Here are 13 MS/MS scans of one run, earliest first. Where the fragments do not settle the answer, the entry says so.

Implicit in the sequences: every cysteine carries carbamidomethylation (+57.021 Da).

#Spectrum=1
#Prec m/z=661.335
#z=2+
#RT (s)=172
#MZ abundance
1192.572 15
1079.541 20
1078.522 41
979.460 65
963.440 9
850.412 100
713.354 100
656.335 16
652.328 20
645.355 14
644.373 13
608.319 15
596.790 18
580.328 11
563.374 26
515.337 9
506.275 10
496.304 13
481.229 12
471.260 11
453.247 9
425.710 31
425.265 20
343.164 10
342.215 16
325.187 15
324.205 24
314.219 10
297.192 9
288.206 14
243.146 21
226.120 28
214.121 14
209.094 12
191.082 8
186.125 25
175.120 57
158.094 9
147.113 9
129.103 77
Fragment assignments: 175.120 -> y1; 288.206 -> y2; 425.265 -> y3; 496.304 -> y4; 656.335 -> y5; 713.354 -> y6; 850.412 -> y7; 425.710 -> y7(2+); 979.460 -> y8; 1078.522 -> y9; 1192.572 -> y10; 596.790 -> y10(2+); 243.146 -> b2; 342.215 -> b3; 471.260 -> b4; 608.319 -> b5; 158.094 -> y1-17; 481.229 -> y8-18(2+); 226.120 -> b2-17; 324.205 -> b3-18; 325.187 -> b3-17; 453.247 -> b4-18; 314.219 -> a3; 580.328 -> a5; 652.328 -> p-17(2+); 186.125 -> int NV-28; 214.121 -> int NV; 343.164 -> int NVE
Best candidate: KNVEHGCAHIR selected as M+1
Estimated probability: 0.99
Bond coverage: 10 of 10
Order taken from the database: none

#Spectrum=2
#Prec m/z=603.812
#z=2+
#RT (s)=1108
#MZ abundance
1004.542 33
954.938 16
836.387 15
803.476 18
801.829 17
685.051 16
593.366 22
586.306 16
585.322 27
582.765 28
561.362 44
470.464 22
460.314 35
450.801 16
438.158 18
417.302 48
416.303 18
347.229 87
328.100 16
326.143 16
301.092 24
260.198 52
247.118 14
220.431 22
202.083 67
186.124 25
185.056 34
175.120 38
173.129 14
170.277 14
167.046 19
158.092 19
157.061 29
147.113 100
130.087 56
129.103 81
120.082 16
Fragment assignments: 147.113 -> y1; 260.198 -> y2; 347.229 -> y3; 460.314 -> y4; 561.362 -> y5; 1004.542 -> y9; 202.083 -> b2; 129.103 -> y1-18; 130.087 -> y1-17; 185.056 -> b2-17
Best candidate: SNSNNQTISLK selected as M+1
Estimated probability: 0.99
Bond coverage: 6 of 10
Order taken from the database: S1-N2, S3-Q6

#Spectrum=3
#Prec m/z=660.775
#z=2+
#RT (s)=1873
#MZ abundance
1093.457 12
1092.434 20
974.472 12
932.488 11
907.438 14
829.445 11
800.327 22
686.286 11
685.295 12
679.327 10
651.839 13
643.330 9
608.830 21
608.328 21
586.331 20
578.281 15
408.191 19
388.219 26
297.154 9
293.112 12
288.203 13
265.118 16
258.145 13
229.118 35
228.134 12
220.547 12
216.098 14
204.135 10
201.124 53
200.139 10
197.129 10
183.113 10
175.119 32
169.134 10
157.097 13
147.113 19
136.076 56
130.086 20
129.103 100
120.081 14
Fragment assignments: 147.113 -> y1; 408.191 -> y3; 686.286 -> y5; 800.327 -> y6; 1092.434 -> y8; 229.118 -> b2; 129.103 -> y1-18; 130.086 -> y1-17; 201.124 -> a2; 136.076 -> imm Y
Best candidate: VEYENYN[Deamidated]CTK
Estimated probability: 0.55
Close rivals: VEYEN[Deamidated]YNCTK - 0.45
Too few site-determining ions to place the modification firmly.

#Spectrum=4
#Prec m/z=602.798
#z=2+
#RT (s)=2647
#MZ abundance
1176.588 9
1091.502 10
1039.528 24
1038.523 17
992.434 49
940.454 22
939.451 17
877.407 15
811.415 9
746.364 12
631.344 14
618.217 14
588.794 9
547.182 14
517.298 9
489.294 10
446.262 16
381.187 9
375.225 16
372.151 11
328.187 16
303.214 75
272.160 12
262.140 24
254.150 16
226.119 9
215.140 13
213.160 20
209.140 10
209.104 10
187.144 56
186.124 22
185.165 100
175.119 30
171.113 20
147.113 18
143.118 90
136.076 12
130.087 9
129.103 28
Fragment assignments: 147.113 -> y1; 262.140 -> y2; 375.225 -> y3; 446.262 -> y4; 517.298 -> y5; 631.344 -> y6; 746.364 -> y7; 877.407 -> y8; 992.434 -> y9; 1091.502 -> y10; 213.160 -> b2; 328.187 -> b3; 129.103 -> y1-18; 130.087 -> y1-17; 185.165 -> a2; 372.151 -> int N[Deamidated]NAA
Best candidate: IVDMN[Deamidated]NAAIDK
Estimated probability: 0.95
Bond coverage: 10 of 10
Order taken from the database: none

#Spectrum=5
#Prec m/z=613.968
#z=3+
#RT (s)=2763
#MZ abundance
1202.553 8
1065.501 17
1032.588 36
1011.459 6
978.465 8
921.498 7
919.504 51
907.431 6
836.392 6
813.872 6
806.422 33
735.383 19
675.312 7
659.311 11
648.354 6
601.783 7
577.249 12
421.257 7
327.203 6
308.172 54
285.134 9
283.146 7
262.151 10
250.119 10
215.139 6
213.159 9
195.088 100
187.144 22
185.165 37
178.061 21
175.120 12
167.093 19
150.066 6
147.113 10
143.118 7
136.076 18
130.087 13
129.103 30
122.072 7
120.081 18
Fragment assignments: 175.120 -> y1; 262.151 -> y2; 577.249 -> y5; 836.392 -> y7; 907.431 -> y8; 978.465 -> y9; 1065.501 -> y10; 1202.553 -> y11; 601.783 -> y11(2+); 675.312 -> y12(2+); 813.872 -> y14(2+); 213.159 -> b2; 327.203 -> b3; 185.165 -> a2; 120.081 -> imm F; 136.076 -> imm Y
Best candidate: LVNYFHSAAMKGEESR selected as M+1
Estimated probability: 0.99
Bond coverage: 11 of 15
Order taken from the database: L1-V2, M10-K11, G12-E14

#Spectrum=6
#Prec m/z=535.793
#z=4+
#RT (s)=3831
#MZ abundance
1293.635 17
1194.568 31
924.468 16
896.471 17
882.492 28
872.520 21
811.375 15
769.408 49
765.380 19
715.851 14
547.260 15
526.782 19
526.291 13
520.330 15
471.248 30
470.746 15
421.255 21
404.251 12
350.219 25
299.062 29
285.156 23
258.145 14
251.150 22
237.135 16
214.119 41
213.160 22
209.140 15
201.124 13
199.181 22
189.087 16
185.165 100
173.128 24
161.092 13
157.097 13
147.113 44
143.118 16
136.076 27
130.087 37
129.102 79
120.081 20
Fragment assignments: 147.113 -> y1; 404.251 -> y3; 765.380 -> y6; 1194.568 -> y11; 1293.635 -> y12; 715.851 -> y13(2+); 213.160 -> b2; 129.102 -> y1-18; 130.087 -> y1-17; 258.145 -> y2-18; 185.165 -> a2; 214.119 -> int VGG; 285.156 -> int GGVA; 350.219 -> int VIH; 421.255 -> int AVIH
Best candidate: LVGGVAVIHVGAATETEMKEK selected as M+1
Estimated probability: 0.90
Bond coverage: 7 of 20
Order taken from the database: L1-V2, G3-I8, G11-E15, T16-M18, K19-E20

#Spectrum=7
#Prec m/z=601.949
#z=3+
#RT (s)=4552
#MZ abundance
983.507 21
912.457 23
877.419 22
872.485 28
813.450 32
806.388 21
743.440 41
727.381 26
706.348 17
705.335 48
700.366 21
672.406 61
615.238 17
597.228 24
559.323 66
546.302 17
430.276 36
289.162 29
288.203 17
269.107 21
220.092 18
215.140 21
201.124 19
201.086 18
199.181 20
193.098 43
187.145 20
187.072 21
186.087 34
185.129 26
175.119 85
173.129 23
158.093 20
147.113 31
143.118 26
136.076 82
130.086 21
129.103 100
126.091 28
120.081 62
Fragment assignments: 175.119 -> y1; 288.203 -> y2; 430.276 -> y4; 559.323 -> y5; 672.406 -> y6; 743.440 -> y7; 872.485 -> y8; 269.107 -> b2; 615.238 -> b5; 158.093 -> y1-17; 983.507 -> y9-17; 597.228 -> b5-18
Best candidate: MHCSVMGQEALEAAIR selected as M+1
Estimated probability: 0.99
Bond coverage: 9 of 15
Order taken from the database: M1-H2, C3-V5, M6-Q8

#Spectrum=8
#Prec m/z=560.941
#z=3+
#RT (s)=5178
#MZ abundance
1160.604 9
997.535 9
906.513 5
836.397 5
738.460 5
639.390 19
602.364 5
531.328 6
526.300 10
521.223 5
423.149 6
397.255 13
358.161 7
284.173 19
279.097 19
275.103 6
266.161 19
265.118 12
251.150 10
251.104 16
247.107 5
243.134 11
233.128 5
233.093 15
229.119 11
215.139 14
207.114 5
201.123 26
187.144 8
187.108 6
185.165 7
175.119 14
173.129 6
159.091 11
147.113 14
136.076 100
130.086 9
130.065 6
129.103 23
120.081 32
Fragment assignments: 147.113 -> y1; 284.173 -> y2; 397.255 -> y3; 526.300 -> y4; 639.390 -> y5; 738.460 -> y6; 997.535 -> y9; 1160.604 -> y10; 279.097 -> b2; 521.223 -> b4; 129.103 -> y1-18; 130.086 -> y1-17; 266.161 -> y2-18; 251.104 -> a2; 201.123 -> int DL-28; 215.139 -> int LE-28; 229.119 -> int DL; 243.134 -> int LE; 251.150 -> int IH; 358.161 -> int DLE; 423.149 -> int YGSD; 136.076 -> imm Y
Best candidate: YDLEYGSDVLQ[Deamidated]IHK
Estimated probability: 0.99
Bond coverage: 9 of 13
Order taken from the database: Y1-D2, L3-E4, G6-D8

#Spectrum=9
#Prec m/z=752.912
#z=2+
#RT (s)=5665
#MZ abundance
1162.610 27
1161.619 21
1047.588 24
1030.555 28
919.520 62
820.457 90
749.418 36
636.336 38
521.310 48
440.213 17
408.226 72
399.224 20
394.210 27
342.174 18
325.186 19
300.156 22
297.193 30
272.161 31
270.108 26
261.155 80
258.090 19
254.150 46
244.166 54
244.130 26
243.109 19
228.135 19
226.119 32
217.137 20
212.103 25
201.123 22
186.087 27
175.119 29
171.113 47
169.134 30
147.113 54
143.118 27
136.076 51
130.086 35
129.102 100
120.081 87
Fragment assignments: 147.113 -> y1; 261.155 -> y2; 408.226 -> y3; 521.310 -> y4; 636.336 -> y5; 749.418 -> y6; 820.457 -> y7; 919.520 -> y8; 1047.588 -> y9; 1161.619 -> y10; 171.113 -> b2; 272.161 -> b3; 129.102 -> y1-18; 130.086 -> y1-17; 244.130 -> y2-17; 1030.555 -> y9-17; 254.150 -> b3-18; 325.186 -> b4-18; 440.213 -> b5-17; 143.118 -> a2; 244.166 -> a3; 186.087 -> int AN; 228.135 -> int QV; 243.109 -> int NQ; 300.156 -> int ALD; 399.224 -> int VALD; 120.081 -> imm F
Best candidate: IGTANQVALDLFNK selected as M+1
Estimated probability: 0.98
Bond coverage: 12 of 13
Order taken from the database: I1-G2

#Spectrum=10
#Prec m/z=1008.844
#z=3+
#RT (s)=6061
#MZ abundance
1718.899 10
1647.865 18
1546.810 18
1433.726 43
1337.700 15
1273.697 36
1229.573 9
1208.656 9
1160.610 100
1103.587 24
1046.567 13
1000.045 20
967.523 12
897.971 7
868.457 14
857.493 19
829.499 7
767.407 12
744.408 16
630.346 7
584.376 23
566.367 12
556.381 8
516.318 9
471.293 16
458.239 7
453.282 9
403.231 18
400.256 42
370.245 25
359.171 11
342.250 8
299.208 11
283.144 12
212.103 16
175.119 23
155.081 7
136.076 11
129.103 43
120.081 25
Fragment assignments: 400.256 -> y4; 630.346 -> y6; 767.407 -> y7; 868.457 -> y8; 967.523 -> y9; 1208.656 -> y11; 1337.700 -> y12; 897.971 -> y16(2+); 1229.573 -> b11; 129.103 -> y1-18; 283.144 -> a2; 359.171 -> int PNF; 458.239 -> int PNFV; 120.081 -> imm F; 136.076 -> imm Y
Best candidate: FYKGEAFSVEAPNFVELQVTHTEPGVK selected as M+1
Estimated probability: 0.90
Bond coverage: 8 of 26
Order taken from the database: F1-A11, P12-V15, L17-Q18, T22-E23, P24-K27

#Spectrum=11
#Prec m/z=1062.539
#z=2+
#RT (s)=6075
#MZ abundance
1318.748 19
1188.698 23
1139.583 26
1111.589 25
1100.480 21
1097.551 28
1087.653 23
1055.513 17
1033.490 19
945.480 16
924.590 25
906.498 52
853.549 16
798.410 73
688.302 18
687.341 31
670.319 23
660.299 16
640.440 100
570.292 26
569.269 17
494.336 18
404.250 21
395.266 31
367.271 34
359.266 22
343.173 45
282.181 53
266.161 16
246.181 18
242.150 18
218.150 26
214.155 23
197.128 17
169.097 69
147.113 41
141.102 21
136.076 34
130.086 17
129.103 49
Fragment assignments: 147.113 -> y1; 218.150 -> y2; 404.250 -> y4; 906.498 -> y8; 242.150 -> b2; 129.103 -> y1-18; 130.086 -> y1-17; 688.302 -> b6-17; 1100.480 -> b9-17; 214.155 -> a2; 136.076 -> imm Y
Best candidate: QIDANYFQHVPYLESVAK selected as M+2
Estimated probability: 0.80
Close rivals: another sequence or form - 0.20

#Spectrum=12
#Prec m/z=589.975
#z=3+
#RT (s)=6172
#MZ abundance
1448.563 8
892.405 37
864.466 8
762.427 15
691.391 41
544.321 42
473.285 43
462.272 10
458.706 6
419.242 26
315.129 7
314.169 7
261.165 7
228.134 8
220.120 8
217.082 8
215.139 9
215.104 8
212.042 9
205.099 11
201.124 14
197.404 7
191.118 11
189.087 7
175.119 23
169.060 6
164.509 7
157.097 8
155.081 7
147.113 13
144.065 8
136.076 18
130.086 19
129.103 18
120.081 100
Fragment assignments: 175.119 -> y1; 473.285 -> y5; 544.321 -> y6; 691.391 -> y7; 762.427 -> y8; 892.405 -> b8; 215.104 -> int DV; 228.134 -> int GGL; 314.169 -> int DVV; 120.081 -> imm F; 136.076 -> imm Y
Best candidate: DKGYDVVDIAFAGGLAR selected as M+1
Estimated probability: 0.90
Bond coverage: 6 of 16
Order taken from the database: D1-D8, G13-A16

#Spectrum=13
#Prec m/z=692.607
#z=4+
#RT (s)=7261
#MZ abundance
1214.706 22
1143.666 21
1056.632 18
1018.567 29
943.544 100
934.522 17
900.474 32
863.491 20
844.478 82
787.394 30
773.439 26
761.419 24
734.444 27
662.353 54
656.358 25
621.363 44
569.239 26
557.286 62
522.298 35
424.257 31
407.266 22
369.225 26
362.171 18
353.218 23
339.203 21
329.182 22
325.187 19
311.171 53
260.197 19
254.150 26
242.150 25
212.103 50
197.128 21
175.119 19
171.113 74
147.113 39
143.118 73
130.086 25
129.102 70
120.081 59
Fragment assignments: 147.113 -> y1; 260.197 -> y2; 407.266 -> y3; 522.298 -> y4; 621.363 -> y5; 734.444 -> y6; 863.491 -> y7; 934.522 -> y8; 662.353 -> b6; 761.419 -> b7; 787.394 -> b22(3+); 129.102 -> y1-18; 130.086 -> y1-17; 362.171 -> int VDF; 120.081 -> imm F
Best candidate: KVTFADVAGADEEKEELAEIVDFLK selected as M+1
Estimated probability: 0.90
Bond coverage: 10 of 24
Order taken from the database: K1-D6, A8-L17

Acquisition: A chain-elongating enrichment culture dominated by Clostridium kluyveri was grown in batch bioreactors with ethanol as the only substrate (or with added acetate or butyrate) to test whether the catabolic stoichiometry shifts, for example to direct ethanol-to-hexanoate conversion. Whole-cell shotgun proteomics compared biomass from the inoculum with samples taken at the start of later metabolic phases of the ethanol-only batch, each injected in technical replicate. Sample conditions: organism: Clostridium kluyveri-dominated enrichment culture; material: cell pellet; medium: mineral medium. Enzyme: trypsin. Setup: Q Exactive, HCD.